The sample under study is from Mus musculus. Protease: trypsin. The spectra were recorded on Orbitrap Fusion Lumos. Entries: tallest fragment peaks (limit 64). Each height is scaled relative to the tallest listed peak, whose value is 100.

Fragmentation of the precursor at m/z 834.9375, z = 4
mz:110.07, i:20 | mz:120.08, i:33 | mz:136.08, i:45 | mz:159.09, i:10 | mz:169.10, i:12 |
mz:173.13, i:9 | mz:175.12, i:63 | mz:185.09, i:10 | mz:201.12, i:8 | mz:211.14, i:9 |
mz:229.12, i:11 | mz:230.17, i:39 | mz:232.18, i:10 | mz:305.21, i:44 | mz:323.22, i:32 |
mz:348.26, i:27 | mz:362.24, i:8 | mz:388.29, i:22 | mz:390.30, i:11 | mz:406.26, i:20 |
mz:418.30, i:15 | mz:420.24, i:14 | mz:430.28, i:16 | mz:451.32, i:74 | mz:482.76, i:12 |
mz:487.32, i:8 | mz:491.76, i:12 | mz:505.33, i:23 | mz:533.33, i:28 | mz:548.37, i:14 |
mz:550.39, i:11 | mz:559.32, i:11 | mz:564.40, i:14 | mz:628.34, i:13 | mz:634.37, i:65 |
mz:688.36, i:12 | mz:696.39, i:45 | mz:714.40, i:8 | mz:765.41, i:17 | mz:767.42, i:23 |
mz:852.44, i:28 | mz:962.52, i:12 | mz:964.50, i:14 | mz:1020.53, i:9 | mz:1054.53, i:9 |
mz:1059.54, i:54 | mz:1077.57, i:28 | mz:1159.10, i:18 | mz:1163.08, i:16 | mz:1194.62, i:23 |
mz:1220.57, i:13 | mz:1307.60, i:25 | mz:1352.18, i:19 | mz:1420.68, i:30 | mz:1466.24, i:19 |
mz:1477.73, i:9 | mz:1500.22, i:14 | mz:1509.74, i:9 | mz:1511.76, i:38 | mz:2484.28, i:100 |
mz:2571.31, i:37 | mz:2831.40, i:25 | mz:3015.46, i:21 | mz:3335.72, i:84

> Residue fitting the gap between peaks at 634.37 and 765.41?
That is a gap of 131.04, so it matches methionine (M) (residue mass 131.04).

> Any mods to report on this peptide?
Yes, the peptide is modified: a TMTpro tag on the N-terminus and a TMTpro tag on K14.

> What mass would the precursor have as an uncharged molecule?
The value is 3335.721 Da, the product of (m/z − 1.00728) and 4.

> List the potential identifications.
1) (+304.21)-TVEMSPAYTEEELK(+304.21)RFEEELAAR (prob. 99%)

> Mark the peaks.
120.08 = Imm-F, 136.08 = Imm-Y, 175.12 = y1, 305.21 = cleaved tag, 406.26 = b1, 430.28 = y4, 487.32 = b2-H2O, 505.33 = b2, 559.32 = y5, 634.37 = b3, 688.36 = y6, 765.41 = b4, 852.44 = b5, 962.52 = y13(2+), 1020.53 = b7, 1077.57 = y15(2+), 1159.10 = y16(2+), 1194.62 = y17(2+), 1352.18 = y20(2+), 1466.24 = y22(2+)

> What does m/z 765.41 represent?
That's b4 at m/z 765.41, in other words the first 4 residues (TVEM), charge 1+.

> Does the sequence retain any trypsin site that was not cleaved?
After K14 and R15; 2 in total.

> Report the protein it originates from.
Nucleobindin-1 (Nucb1, Q02819), residues 334 to 356.